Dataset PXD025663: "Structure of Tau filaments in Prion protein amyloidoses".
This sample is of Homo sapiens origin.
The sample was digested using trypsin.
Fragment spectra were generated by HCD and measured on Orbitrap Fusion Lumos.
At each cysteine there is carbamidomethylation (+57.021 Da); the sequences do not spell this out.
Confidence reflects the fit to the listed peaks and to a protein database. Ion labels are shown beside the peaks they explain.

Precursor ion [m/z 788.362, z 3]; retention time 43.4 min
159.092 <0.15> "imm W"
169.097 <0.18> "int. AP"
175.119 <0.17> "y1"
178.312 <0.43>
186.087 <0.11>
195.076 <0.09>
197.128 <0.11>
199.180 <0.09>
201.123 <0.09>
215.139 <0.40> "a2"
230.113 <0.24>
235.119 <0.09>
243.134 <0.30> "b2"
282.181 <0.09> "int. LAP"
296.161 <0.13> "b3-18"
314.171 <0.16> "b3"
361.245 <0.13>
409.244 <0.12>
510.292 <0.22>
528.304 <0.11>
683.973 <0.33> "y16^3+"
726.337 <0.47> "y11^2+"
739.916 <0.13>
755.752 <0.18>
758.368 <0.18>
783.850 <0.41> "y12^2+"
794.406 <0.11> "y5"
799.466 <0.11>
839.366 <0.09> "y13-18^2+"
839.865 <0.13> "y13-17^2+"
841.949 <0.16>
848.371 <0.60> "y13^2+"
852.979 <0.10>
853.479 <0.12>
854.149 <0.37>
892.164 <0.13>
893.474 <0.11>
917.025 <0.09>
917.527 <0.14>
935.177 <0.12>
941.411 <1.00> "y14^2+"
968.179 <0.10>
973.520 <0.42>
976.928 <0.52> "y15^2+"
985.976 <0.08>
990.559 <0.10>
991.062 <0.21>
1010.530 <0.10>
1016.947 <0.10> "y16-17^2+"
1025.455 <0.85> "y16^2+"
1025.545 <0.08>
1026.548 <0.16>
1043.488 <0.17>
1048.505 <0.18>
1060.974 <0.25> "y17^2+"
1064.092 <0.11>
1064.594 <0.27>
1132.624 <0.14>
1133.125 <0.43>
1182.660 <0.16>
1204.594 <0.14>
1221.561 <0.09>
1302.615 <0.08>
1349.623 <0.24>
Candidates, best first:
* ELAPAWEDTSPEQDNRYWR - 99%
Mods: none
Explained intensity: 48%
Cleavages seen: 9 of 18
Protein match: Microtubule-associated protein 1A (MAP1A, P78559)
Location: 1666-1684
Taxon: Homo sapiens
Residues whose order the peaks leave open: E1-L2, T9-D14, N15-W18